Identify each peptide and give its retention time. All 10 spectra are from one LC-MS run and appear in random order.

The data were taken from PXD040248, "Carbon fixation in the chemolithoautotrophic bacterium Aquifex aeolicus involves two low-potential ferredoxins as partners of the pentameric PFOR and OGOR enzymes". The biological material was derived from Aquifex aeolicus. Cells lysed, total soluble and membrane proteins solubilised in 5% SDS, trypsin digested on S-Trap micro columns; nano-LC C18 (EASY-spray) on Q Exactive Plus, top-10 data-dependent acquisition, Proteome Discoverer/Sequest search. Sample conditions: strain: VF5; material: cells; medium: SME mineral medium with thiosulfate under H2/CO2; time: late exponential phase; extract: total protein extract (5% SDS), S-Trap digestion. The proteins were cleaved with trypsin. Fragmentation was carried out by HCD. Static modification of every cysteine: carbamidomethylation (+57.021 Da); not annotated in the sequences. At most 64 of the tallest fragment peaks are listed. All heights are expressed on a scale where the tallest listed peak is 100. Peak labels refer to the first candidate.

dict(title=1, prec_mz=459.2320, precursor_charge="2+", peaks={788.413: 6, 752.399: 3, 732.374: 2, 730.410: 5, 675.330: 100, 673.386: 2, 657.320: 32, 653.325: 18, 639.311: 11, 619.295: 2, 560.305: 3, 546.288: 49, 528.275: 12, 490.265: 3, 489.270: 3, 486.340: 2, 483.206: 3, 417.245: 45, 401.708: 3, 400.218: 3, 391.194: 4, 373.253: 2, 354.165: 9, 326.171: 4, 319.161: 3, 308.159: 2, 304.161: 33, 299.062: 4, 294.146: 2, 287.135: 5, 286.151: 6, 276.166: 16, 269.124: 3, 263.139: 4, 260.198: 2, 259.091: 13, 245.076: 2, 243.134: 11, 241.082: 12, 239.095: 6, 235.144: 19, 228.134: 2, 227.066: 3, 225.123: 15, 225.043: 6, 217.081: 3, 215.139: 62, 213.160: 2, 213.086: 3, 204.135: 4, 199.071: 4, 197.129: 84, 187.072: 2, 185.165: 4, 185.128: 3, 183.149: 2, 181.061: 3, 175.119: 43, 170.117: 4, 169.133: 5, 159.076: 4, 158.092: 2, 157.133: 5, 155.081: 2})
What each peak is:
- 158.09: y1-NH3
- 175.12: y1
- 215.14: a2
- 225.12: b2-H2O
- 241.08: int EE-H2O
- 243.13: b2
- 259.09: int EE
- 286.15: y2-H2O
- 287.14: y2-NH3
- 304.16: y2
- 354.17: b3-H2O
- 400.22: y3-NH3
- 417.25: y3
- 483.21: b4-H2O
- 528.28: y4-H2O
- 546.29: y4
- 657.32: y5-H2O
- 675.33: y5
- 788.41: y6
Match: EIEELER
Estimated confidence: firm
Retention time: 41.8 min

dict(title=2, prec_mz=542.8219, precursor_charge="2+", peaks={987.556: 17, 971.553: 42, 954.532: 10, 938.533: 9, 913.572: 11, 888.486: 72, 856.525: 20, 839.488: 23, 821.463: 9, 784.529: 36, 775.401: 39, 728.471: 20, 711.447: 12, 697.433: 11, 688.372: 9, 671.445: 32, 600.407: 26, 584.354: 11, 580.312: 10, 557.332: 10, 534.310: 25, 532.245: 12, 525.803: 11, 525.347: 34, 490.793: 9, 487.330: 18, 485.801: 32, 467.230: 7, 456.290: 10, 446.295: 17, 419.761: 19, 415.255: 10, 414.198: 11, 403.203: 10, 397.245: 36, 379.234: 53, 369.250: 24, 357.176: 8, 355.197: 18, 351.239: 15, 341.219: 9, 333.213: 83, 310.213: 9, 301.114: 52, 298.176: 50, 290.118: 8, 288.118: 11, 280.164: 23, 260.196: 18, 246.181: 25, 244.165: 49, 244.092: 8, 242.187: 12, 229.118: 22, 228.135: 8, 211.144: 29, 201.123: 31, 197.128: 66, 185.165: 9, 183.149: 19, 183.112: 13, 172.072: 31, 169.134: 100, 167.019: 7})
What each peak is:
- 201.12: a2
- 229.12: b2
- 242.19: y2-H2O
- 244.17: y4++
- 260.20: y2
- 341.22: int LNL
- 357.18: b3
- 467.23: b4-H2O
- 534.31: prec-NH3++
- 580.31: b5-H2O
- 600.41: y5
- 728.47: y6
- 856.53: y7
- 938.53: b8
- 954.53: y8-NH3
- 971.55: y8
Match: LDQQLNLLK
Estimated confidence: firm
Retention time: 86.3 min

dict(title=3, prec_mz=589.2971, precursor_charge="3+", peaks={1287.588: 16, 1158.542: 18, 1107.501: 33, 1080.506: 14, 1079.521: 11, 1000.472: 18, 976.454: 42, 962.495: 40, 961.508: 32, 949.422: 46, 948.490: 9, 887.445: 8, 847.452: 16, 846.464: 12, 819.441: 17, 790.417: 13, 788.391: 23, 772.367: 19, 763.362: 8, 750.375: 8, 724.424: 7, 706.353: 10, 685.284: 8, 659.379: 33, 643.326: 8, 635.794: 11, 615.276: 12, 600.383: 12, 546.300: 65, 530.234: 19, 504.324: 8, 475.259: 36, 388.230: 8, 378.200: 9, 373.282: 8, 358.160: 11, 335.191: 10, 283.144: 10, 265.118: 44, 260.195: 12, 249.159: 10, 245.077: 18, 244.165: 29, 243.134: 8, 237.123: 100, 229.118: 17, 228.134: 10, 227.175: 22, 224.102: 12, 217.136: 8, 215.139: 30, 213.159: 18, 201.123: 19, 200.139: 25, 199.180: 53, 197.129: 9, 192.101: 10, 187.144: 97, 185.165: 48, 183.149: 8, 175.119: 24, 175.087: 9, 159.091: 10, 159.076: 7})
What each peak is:
- 175.12: y1
- 215.14: a2
- 243.13: b2
- 388.23: y3
- 475.26: y4
- 546.30: y5
- 635.79: y11++
- 659.38: y6
- 788.39: b6
- 790.42: y7
- 847.45: y8
- 976.45: b8
- 1107.50: b9
Match: EIRPYEMGMLASVNR
Estimated confidence: firm
Retention time: 109.6 min

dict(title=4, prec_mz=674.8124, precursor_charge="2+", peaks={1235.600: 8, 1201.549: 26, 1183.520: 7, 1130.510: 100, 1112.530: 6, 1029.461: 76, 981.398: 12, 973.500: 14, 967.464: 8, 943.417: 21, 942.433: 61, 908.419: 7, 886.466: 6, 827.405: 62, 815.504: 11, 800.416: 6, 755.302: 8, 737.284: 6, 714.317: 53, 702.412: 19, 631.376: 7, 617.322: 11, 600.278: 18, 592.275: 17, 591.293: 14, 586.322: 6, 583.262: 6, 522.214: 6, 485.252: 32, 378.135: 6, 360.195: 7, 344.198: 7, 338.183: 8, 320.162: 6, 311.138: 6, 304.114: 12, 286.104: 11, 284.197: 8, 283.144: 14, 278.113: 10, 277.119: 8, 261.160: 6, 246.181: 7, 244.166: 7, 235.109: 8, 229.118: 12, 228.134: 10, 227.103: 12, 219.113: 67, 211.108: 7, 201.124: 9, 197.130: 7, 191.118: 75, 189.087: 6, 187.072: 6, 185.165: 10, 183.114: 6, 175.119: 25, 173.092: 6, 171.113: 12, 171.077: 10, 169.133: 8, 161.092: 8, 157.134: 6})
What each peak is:
- 161.09: int TS-CO
- 171.08: int TS-H2O
- 173.09: int AT
- 175.12: y1
- 189.09: int TS
- 191.12: a2
- 201.12: int DL-CO
- 219.11: b2
- 228.13: int LN
- 229.12: int DL
- 283.14: int FY-CO
- 286.10: int TSD-H2O
- 304.11: int TSD
- 311.14: int FY
- 320.16: b3
- 338.18: y2
- 485.25: y3
- 522.21: b5
- 592.28: y10-H2O++
- 600.28: y4
- 714.32: y5
- 827.41: y6
- 942.43: y7
- 1029.46: y8
- 1130.51: y9
- 1201.55: y10
Match: FATSDLNDFYR
Estimated confidence: firm
Retention time: 111.9 min

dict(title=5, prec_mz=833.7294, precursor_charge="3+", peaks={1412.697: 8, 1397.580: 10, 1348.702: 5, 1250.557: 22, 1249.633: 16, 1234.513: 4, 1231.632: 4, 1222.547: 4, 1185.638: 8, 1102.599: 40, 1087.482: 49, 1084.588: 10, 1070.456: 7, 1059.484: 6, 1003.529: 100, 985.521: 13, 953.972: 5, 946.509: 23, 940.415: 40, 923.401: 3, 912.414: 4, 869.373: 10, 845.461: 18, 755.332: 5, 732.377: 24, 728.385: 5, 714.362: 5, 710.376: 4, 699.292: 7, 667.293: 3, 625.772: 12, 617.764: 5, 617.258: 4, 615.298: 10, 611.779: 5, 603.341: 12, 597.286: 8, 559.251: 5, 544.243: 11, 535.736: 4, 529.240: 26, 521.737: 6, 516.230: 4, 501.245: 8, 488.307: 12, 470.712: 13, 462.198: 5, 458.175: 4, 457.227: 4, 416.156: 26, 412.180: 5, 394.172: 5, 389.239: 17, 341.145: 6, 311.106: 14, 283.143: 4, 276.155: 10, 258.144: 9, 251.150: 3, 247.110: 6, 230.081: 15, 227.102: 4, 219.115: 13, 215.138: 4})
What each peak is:
- 215.14: int TI
- 219.12: int M[Oxidation]V-CO
- 227.10: int PE
- 247.11: int M[Oxidation]V
- 251.15: int HL
- 258.14: y2-H2O
- 276.16: y2
- 311.11: int YM[Oxidation]
- 341.15: int PEN
- 389.24: y3
- 412.18: int PENA
- 416.16: b3
- 457.23: int IEDV
- 458.18: int FYM[Oxidation]
- 462.20: b8-NH3++
- 470.71: b8++
- 488.31: y4
- 501.25: a4
- 529.24: b4
- 535.74: b9-NH3++
- 544.24: b9++
- 559.25: int PENAF
- 617.26: b10-NH3++
- 617.76: b10-NH3++ isotope
- 625.77: b10++
- 699.29: b11++
- 714.36: y6-H2O
- 732.38: y6
- 755.33: b6
- 845.46: y7
- 869.37: b7
- 912.41: a8
- 940.42: b8
- 946.51: y8
- 985.52: y9-H2O
- 1003.53: y9
- 1059.48: a9
- 1070.46: b9-NH3
- 1084.59: y10-H2O
- 1087.48: b9
- 1102.60: y10
- 1185.64: y11-CH4SO
- 1222.55: a10
- 1231.63: y11-H2O
- 1249.63: y11
- 1250.56: b10
- 1348.70: y12-CH4SO
- 1397.58: b11
- 1412.70: y12
Match: YDHLPENAFYM[Oxidation]VGTIEDVIEK
Estimated confidence: firm
Retention time: 134.0 min

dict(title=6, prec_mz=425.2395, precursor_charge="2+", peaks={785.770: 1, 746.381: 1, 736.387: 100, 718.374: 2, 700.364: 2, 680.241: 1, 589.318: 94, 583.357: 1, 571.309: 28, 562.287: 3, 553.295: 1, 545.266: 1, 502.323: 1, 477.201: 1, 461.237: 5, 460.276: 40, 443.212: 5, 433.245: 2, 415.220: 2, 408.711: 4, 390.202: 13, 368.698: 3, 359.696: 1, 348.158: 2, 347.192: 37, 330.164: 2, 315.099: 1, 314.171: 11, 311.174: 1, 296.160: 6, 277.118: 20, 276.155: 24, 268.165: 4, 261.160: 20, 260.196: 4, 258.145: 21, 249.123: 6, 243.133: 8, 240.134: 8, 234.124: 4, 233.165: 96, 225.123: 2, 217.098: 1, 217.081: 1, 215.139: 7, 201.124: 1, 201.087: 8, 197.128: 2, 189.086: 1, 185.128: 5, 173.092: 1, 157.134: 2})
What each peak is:
- 157.13: int LA-CO
- 173.09: int AE-CO
- 185.13: int LA
- 201.09: int AE
- 215.14: int EL-CO
- 225.12: int EL-H2O
- 233.17: a2
- 243.13: int EL
- 249.12: int FE-CO
- 258.15: y2-H2O
- 261.16: b2
- 276.16: y2
- 277.12: int FE
- 296.16: int ELA-H2O
- 314.17: int ELA
- 330.16: y3-NH3
- 347.19: y3
- 359.70: y6-H2O++
- 368.70: y6++
- 390.20: b3
- 443.21: int ELAE
- 460.28: y4
- 461.24: int FELA
- 571.31: y5-H2O
- 589.32: y5
- 718.37: y6-H2O
- 736.39: y6
Match: LFELAEK
Estimated confidence: firm
Retention time: 70.9 min

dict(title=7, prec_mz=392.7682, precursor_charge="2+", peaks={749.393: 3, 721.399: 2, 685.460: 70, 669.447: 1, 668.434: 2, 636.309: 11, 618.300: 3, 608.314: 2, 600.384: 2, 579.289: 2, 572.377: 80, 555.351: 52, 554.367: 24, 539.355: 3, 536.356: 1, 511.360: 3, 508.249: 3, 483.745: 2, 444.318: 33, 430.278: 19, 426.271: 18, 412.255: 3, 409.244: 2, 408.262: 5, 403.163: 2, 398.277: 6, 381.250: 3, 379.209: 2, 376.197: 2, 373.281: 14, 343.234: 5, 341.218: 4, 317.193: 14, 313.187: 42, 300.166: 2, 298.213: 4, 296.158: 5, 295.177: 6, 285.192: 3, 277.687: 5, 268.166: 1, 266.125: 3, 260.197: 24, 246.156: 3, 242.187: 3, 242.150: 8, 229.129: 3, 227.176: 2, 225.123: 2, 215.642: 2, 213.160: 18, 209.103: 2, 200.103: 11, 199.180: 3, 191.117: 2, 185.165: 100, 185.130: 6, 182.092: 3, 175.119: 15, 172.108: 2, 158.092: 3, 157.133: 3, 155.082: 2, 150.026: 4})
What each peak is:
- 157.13: int AL-CO
- 172.11: int QA-CO
- 185.13: int AL
- 185.17: a2
- 199.18: int LL-CO
- 200.10: int QA
- 213.16: b2
- 227.18: int LL
- 242.15: int LQ
- 242.19: y2-H2O
- 260.20: y2
- 298.21: int ALL
- 313.19: int LQA
- 341.22: b3
- 343.23: y6++
- 373.28: y3
- 412.26: b4
- 426.27: int LQAL
- 444.32: y4
- 555.35: y5-NH3
- 572.38: y5
- 668.43: y6-NH3
- 685.46: y6
Match: VLQALLK
Estimated confidence: firm
Retention time: 67.9 min

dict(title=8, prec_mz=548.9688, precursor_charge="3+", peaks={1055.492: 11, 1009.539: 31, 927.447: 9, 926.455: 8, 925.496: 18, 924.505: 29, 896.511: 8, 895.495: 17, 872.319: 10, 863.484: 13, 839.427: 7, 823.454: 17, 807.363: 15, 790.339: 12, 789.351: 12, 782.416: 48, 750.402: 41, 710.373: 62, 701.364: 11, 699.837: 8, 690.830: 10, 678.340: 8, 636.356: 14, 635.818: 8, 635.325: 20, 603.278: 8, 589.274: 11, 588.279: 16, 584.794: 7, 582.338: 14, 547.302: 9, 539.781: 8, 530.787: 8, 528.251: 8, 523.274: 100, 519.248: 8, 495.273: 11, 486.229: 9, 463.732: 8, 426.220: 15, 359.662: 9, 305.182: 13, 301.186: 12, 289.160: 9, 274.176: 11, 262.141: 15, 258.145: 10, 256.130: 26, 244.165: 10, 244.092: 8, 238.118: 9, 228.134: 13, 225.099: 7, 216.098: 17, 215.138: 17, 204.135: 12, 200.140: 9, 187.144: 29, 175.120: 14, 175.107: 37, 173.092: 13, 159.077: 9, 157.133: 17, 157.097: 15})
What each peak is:
- 175.12: y1
- 262.14: y4++
- 289.16: y2
- 426.22: y3
- 523.27: y4
- 582.34: b5
- 636.36: y5
- 750.40: y6
- 782.42: b7
- 863.48: y7
- 895.50: b8
- 1009.54: b9
Match: RPTLNEALNLPHNR
Estimated confidence: firm
Likely co-fragmented peptide: ATTLYEITGK (2+), giving b2 173.09, y2 204.14, y3 305.18, y6 710.37, y7 823.45, y8 924.51
Retention time: 71.5 min

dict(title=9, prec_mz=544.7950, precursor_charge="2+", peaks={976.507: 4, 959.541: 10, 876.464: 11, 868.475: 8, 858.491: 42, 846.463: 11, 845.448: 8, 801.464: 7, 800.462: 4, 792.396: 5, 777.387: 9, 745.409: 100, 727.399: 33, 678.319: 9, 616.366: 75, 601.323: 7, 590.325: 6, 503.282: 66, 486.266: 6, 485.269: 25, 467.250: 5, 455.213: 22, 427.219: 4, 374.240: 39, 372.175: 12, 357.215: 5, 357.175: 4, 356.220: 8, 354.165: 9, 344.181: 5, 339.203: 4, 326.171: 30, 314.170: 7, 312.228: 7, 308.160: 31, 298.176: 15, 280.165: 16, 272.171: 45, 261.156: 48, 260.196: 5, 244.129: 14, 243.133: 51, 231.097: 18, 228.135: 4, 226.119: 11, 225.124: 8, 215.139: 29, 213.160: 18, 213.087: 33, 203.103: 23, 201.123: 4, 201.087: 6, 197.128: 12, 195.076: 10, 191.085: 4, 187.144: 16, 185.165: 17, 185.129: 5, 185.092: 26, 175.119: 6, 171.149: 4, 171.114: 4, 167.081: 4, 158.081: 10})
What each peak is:
- 187.14: int TI-CO
- 197.13: int TI-H2O
- 203.10: a2
- 213.09: b2-H2O
- 215.14: int TI
- 225.12: int IE-H2O
- 228.14: int LN
- 231.10: b2
- 243.13: int IE
- 244.13: y2-NH3
- 261.16: y2
- 326.17: b3-H2O
- 344.18: b3
- 354.17: int EIE-H2O
- 356.22: int IEI
- 357.18: int ELN
- 357.22: y3-NH3
- 372.18: int EIE
- 374.24: y3
- 455.21: b4-H2O
- 485.27: y4-H2O
- 503.28: y4
- 616.37: y5
- 727.40: y6-H2O
- 745.41: y6
- 858.49: y7
- 959.54: y8
Match: ETIEIELNK
Estimated confidence: firm
Retention time: 76.7 min

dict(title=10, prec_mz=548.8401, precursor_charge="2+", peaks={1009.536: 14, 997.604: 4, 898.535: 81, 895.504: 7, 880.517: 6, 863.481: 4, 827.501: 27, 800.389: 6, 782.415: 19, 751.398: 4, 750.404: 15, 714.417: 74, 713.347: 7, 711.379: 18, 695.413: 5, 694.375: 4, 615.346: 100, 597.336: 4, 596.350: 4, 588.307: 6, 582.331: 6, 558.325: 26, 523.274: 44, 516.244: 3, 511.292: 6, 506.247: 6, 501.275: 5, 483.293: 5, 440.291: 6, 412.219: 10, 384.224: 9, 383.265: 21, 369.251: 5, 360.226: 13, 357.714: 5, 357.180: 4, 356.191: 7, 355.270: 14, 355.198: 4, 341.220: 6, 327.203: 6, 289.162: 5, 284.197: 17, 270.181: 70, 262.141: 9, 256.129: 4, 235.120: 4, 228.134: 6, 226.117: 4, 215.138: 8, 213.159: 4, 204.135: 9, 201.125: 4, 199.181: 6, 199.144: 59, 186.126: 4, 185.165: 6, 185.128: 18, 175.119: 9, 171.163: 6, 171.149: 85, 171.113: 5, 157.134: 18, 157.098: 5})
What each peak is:
- 157.10: int VG
- 157.13: int AL-CO
- 171.11: int VA
- 171.15: a2
- 185.13: int AL
- 185.17: int LV-CO
- 186.13: y2-H2O
- 199.14: b2
- 204.14: y2
- 213.16: int LV
- 256.13: int GPT
- 270.18: b3
- 284.20: int VAL
- 341.22: int ALVG
- 355.20: int VGPT
- 355.27: a4
- 357.71: y8++
- 360.23: y4
- 383.27: b4
- 412.22: int PTGVG
- 558.33: y6
- 597.34: y7-H2O
- 615.35: y7
- 714.42: y8
- 827.50: y9
- 880.52: y10-H2O
- 898.54: y10
- 997.60: y11
Match: VVALVGPTGVGK
Estimated confidence: firm
Likely co-fragmented peptide: RPTLNEALNLPHNR (3+), giving y1 175.12, y2 289.16, y4 523.27, b6 711.38, y6 750.40, b7 782.42, y7 863.48, b8 895.50
Retention time: 73.5 min